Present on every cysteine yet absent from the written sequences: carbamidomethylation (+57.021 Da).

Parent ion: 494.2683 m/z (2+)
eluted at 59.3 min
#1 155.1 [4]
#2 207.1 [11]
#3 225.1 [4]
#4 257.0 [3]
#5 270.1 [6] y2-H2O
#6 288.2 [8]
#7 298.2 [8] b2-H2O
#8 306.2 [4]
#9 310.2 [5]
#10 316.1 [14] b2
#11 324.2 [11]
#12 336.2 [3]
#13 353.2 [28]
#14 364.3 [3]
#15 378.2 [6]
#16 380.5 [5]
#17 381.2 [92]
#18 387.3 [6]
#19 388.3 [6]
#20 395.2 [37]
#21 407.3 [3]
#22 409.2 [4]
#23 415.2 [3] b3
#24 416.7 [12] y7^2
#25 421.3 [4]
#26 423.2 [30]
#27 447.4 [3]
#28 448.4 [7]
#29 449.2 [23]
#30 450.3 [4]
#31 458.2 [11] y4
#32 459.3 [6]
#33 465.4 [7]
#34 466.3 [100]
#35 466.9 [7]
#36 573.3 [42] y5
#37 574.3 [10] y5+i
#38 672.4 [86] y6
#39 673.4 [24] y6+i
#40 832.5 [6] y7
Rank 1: (ac)-LCVDAVLR (prob. 80%)

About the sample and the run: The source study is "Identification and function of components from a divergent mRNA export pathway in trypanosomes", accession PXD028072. Sample source (organism): Trypanosoma cruzi Dm28c. The study looks for protein interactors of the mRNA export factors TcSub2 and TceIF4AIII in Trypanosoma cruzi, to find new parts of the trypanosome mRNA maturation and export machinery. Each bait purification is paired with a wild-type control purification. Sample details: strain: Dm28c; treatment: pull-down bait TcSub2. Enzyme: trypsin. Instrument of acquisition: LTQ Orbitrap XL ETD. Fragment m/z values are accurate only to about 0.5.